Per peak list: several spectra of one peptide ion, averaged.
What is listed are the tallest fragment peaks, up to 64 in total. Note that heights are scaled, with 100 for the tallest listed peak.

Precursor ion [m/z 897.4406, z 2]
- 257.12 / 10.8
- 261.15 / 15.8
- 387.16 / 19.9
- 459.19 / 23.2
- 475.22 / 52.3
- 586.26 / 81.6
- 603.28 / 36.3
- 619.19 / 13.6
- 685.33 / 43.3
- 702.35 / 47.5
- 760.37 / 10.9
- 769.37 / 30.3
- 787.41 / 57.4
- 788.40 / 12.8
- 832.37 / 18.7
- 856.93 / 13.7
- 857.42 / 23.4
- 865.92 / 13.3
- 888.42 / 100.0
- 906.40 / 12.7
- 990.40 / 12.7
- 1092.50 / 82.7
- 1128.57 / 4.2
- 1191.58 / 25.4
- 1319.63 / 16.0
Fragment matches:
787.41: y7+
1092.50: y10+ +GM[Oxidation]T
1191.58: y11+ +V
1319.63: y12+ +Q
769.37: y14++ +FA
257.12: b2+ +QQ
475.22: b4+ +FA
603.28: b5+ +Q
702.35: b6+ +V
906.40: b8+ +GM[Oxidation]
760.37: y14-H2O++
387.16: b3-NH3+
586.26: b5-NH3+
685.33: b6-NH3+
888.42: p-H2O++
788.40: y7+ isotope
Proposed peptides:
#1 QQFAQVGM[Oxidation]TPEEVVSK (confidence 90%)

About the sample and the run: Species of origin: Zea mays. The data were collected using CID fragmentation.